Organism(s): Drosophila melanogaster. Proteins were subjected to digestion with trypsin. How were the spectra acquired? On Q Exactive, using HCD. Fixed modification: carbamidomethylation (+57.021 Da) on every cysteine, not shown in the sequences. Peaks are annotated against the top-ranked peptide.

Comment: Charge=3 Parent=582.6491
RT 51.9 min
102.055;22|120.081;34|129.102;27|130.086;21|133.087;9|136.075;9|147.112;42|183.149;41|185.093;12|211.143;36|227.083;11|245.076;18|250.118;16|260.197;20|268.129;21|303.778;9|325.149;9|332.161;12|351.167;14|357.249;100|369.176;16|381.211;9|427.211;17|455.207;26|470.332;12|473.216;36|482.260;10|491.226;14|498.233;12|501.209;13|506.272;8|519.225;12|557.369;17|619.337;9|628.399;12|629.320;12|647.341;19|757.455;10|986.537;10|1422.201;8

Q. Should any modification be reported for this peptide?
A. No, none to report.

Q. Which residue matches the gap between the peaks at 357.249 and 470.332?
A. Taking the difference yields 113.083, in agreement with leucine or isoleucine (L/I), residue mass 113.084.

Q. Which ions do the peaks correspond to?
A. {"y1": 147.112, "y2": 260.197, "y3": 357.249, "y4": 470.332, "y5": 557.369, "y6": 628.399, "y7": 757.455, "b2": 211.143, "b6": 647.341, "y1-H2O": 129.102, "y1-NH3": 130.086, "b4-H2O": 381.211, "b5-H2O": 482.260, "b6-H2O": 629.320, "a2": 183.149, "internal PS": 185.093, "internal DE": 245.076, "E immonium": 102.055, "F immonium": 120.081}

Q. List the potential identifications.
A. LPSTTFIGGDEASLPLK
ID confidence: very high, 99%

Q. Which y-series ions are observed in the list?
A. y1, y2, y3, y4, y5, y6 and y7.

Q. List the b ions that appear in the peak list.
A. b2 and b6.

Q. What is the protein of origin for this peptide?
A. 2-oxoglutarate dehydrogenase, mitochondrial (Ogdh1, A8JNU6), residues 183 to 199.

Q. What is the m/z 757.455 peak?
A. The peak at m/z 757.455 comes from y7, that is, the last 7 residues (EASLPLK), charge 1+.